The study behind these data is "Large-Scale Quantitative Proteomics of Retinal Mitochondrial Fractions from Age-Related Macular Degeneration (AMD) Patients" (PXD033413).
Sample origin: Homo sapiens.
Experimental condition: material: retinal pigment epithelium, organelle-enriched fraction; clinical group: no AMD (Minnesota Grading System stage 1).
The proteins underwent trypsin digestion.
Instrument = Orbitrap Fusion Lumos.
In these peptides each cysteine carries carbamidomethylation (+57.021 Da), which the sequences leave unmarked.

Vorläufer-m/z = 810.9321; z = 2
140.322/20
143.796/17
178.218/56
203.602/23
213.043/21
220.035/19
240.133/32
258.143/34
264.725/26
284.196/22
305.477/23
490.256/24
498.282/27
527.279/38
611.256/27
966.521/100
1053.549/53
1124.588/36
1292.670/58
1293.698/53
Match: LGSAPAASPALASPEGPK (highly likely)
Modifications: none
Chemical formula: C71H117N19O24
Theoretical neutral mass: 1619.8519 Da
Error: -1.4 ppm
Explained intensity: 49%
Cleavages seen: 6 of 17
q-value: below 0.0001
Taxon: Homo sapiens
Neutral mass: 1619.850 Da
Explained peaks:
  240.133 b3-H2O
  258.143 b3
  527.279 y5
  966.521 y10
  1053.549 y11
  1124.588 y12
  1292.670 y14